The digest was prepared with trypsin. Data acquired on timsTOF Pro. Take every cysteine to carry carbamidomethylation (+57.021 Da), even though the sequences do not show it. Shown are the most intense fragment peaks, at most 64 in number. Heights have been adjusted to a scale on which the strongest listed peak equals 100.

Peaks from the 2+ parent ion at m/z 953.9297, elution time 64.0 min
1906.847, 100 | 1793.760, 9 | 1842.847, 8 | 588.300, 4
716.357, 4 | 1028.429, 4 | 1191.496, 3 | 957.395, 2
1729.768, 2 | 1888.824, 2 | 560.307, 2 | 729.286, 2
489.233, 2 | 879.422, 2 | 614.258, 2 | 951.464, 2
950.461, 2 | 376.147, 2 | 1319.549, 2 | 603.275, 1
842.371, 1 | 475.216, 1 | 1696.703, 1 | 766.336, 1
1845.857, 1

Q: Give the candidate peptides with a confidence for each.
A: IPYDVQYADIDYM(ox)ER
Probability: 99%

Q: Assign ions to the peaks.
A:
precursor	1906.85
y14	1793.76
b5	588.30
b6	716.36
y8	1028.43
y9	1191.50
y7	957.40
y14-CH4SO	1729.77
a5	560.31
y5	729.29
b4	489.23
b7	879.42
y4	614.26
b8 M+1	951.46
b8	950.46
internal PYD	376.15
y10	1319.55
internal PYDVQ	603.28
y6	842.37
internal PYDV	475.22
y13	1696.70
internal PYDVQY	766.34

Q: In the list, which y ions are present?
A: y4, y5, y6, y7, y8, y9, y10, y13 and y14.